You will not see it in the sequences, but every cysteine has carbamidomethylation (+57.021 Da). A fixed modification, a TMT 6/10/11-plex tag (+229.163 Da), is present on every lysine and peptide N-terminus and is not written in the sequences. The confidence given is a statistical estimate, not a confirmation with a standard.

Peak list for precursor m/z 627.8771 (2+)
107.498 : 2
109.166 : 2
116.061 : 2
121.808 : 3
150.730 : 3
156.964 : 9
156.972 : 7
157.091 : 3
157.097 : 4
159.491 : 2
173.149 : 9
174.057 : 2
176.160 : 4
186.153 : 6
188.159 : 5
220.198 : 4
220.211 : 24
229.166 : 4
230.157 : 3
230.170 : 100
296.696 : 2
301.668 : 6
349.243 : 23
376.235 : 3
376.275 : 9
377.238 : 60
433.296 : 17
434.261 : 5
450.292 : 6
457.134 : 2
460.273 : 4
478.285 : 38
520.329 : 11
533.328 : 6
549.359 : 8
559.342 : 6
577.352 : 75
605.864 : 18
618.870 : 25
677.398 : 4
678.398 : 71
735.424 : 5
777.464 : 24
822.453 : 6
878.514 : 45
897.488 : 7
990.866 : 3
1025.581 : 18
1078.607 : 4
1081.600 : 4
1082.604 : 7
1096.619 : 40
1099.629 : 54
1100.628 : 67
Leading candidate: FTVTGSGK
Chance of being right: 99%
Close rivals: none close
PTMs: only the fixed ones
Calculated mass: 1253.7385 Da
Matched intensity: 60%
Source protein: Large ribosomal subunit protein bL35 (rpmI, A0A6P1ZNS5)
Residues: 14-21
Taxon: Oceanidesulfovibrio marinus
Order not fixed by the main ion series: none
Fragment matches: y1 at 376.275 | y2 at 433.296 | y3 at 520.329 | y6 at 777.464 | y7 at 878.514 | b1 at 377.238 | b2 at 478.285 | b3 at 577.352 | b4 at 678.398 | b5 at 735.424 | b6 at 822.453 | b2-H2O at 460.273 | b3-H2O at 559.342 | a1 at 349.243 | a2 at 450.292 | a3 at 549.359 | precursor-H2O^2 at 618.870 | tag ion at 230.170

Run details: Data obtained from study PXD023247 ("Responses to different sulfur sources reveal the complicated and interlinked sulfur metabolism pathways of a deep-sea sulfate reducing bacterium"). This one is from Oceanidesulfovibrio marinus. The sample: run type: fraction series; strain: CS1; material: cells. The proteins had been digested by trypsin. Acquisition: HCD on Q Exactive Plus.